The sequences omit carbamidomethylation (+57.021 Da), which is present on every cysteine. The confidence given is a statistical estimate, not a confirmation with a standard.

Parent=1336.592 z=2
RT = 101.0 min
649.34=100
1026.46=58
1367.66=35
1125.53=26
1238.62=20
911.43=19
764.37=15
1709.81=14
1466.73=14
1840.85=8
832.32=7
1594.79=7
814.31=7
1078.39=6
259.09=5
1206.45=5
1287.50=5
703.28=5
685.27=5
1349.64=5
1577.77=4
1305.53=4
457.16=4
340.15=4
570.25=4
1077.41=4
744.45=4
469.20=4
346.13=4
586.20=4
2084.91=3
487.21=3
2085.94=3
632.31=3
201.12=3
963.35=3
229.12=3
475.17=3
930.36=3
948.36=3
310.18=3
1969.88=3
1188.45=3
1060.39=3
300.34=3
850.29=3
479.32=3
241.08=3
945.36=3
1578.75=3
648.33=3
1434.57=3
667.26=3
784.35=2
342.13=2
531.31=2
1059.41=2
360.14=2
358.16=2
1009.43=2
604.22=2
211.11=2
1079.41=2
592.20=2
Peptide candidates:
#1 EVEETDEMDQVELVDFDPNQER[+6.0201]	0.99
Elemental formula: C104[13C]6H168N28O47S; Matched intensity: 88%; Backbone bonds with an ion: 17 of 21; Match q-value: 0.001; From protein: DnaJ homolog subfamily A member 1 (DNAJA1, P31689); Taxon: Homo sapiens; Order not shown by the fragments: E1-V2, P18-Q20, E21-R22
What each peak is:
649.34=100 = y5
1026.46=58 = y8
1367.66=35 = y11
1125.53=26 = y9
1238.62=20 = y10
911.43=19 = y7
764.37=15 = y6
1709.81=14 = y14
1466.73=14 = y12
1840.85=8 = y15
832.32=7 = b7
1594.79=7 = y13
814.31=7 = b7-H2O
1078.39=6 = b9
259.09=5 = int. EE
1206.45=5 = b10
1287.50=5 = b11-H2O
703.28=5 = b6
685.27=5 = b6-H2O
1349.64=5 = y11-H2O
1577.77=4 = y13-NH3
1305.53=4 = b11
457.16=4 = unassigned
340.15=4 = b3-H2O
570.25=4 = b5-H2O
1077.41=4 = unassigned
744.45=4 = unassigned
469.20=4 = b4-H2O
346.13=4 = int. ETD
586.20=4 = unassigned
2084.91=3 = y17
487.21=3 = b4
2085.94=3 = unassigned
632.31=3 = y5-NH3
201.12=3 = a2
963.35=3 = unassigned
229.12=3 = b2
475.17=3 = int. EETD
930.36=3 = unassigned
948.36=3 = unassigned
310.18=3 = y2
1969.88=3 = y16
1188.45=3 = b10-H2O
1060.39=3 = b9-H2O
300.34=3 = unassigned
850.29=3 = unassigned
479.32=3 = unassigned
241.08=3 = int. EE-H2O
945.36=3 = b8-H2O
1578.75=3 = unassigned
648.33=3 = unassigned
1434.57=3 = b12
667.26=3 = unassigned
784.35=2 = unassigned
342.13=2 = int. EET-H2O
531.31=2 = unassigned
1059.41=2 = unassigned
360.14=2 = int. EET
358.16=2 = b3
1009.43=2 = y8-NH3
604.22=2 = unassigned
211.11=2 = b2-H2O
1079.41=2 = unassigned
592.20=2 = unassigned

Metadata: Source species: Homo sapiens. Conditions of this sample: strain: Jurkat (CD22BBz CAR clone) co-incubated with NALM6; material: cells; time: 15 min co-incubation; extract: phosphopeptides (TiO2 and Fe-NTA enrichment); fraction: high pH fraction 11. Protein cleavage by trypsin. Spectra were recorded on Q Exactive HF-X using HCD fragmentation.